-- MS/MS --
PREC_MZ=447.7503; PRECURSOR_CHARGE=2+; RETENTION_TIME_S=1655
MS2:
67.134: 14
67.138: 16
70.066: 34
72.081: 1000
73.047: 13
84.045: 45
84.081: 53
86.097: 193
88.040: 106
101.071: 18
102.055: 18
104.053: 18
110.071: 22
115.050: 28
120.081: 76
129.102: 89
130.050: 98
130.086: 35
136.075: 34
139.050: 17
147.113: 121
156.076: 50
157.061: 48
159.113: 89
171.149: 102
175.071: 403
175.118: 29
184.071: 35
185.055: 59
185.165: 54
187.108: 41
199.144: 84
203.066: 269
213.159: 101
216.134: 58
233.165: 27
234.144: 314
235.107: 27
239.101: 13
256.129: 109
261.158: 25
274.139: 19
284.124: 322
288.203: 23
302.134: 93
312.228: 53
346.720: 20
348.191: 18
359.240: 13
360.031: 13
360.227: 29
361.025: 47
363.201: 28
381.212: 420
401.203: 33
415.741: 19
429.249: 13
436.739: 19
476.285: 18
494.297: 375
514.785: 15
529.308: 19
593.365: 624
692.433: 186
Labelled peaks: 72.081 V immonium; 84.081 K-NH3 immonium; 86.097 L/I immonium; 88.040 a1+; 120.081 F immonium; 129.102 y1-H2O+; 130.086 y1-NH3+; 147.113 y1+; 159.113 int(SV-CO); 171.149 int(VV-CO); 175.071 a2+; 185.055 b2-H2O+; 185.165 int(VI-CO); 187.108 int(SV); 199.144 int(VV); 203.066 b2+; 213.159 int(VI); 216.134 y2-H2O+; 233.165 int(IF-CO); 234.144 y2+; 235.107 int(FS); 261.158 int(IF); 274.139 a3+; 284.124 b3-H2O+; 302.134 b3+; 312.228 int(VVI); 346.720 y6++; 348.191 int(IFS); 360.227 int(VIF); 363.201 y3-H2O+; 381.212 y3+; 401.203 b4+; 476.285 y4-H2O+; 494.297 y4+; 593.365 y5+; 692.433 y6+
Peptide: DSVVIFSK
Estimated probability: 0.99
Elemental formula: C41H67N9O13
Bonds covered: 6 of 7
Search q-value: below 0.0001
Protein's organism: Nezara viridula
Neutral mass: 893.486 Da

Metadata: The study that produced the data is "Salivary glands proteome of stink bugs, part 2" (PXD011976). The sample under study is from Nezara viridula. Sample conditions: material: salivary glands; sex and stage: mature female; extract: soluble protein extract, trypsin digest. Protease used: trypsin. The measurements were made on Q Exactive Plus.